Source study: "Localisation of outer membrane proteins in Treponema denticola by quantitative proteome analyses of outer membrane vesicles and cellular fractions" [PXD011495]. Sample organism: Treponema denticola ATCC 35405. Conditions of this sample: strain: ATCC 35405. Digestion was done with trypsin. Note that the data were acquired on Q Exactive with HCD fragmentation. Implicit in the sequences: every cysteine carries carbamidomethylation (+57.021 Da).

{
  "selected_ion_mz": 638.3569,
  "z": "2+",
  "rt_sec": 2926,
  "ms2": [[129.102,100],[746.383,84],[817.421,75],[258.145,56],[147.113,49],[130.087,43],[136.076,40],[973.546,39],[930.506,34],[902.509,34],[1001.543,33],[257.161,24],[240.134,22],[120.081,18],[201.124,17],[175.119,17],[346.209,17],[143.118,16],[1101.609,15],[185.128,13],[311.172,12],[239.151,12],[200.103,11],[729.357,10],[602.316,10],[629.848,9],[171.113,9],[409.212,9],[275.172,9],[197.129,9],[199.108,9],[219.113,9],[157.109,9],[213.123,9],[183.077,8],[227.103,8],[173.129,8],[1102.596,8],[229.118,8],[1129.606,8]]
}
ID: RPTIYDALAQK
ID confidence: 0.99
Alternative assignments: none
Modified residues: none
Molecular formula: C57H94N16O17
Precursor mass error: +0.8 ppm
Bonds covered: 5 of 10
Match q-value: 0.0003
Neutral mass: 1274.699 Da
Annotation: 129.102 -> y1-H2O, 130.087 -> y1-NH3, 136.076 -> immonium Y, 147.113 -> y1, 171.113 -> int PT-CO, 185.128 -> int AL, 199.108 -> int PT, 200.103 -> int AQ, 257.161 -> y2-H2O, 258.145 -> y2-NH3, 275.172 -> y2, 346.209 -> y3, 409.212 -> b7^2+, 629.848 -> precursor-NH3^2+, 729.357 -> b6-NH3, 746.383 -> b6, 817.421 -> b7, 902.509 -> a8, 930.506 -> b8, 973.546 -> a9, 1001.543 -> b9, 1101.609 -> a10, 1129.606 -> b10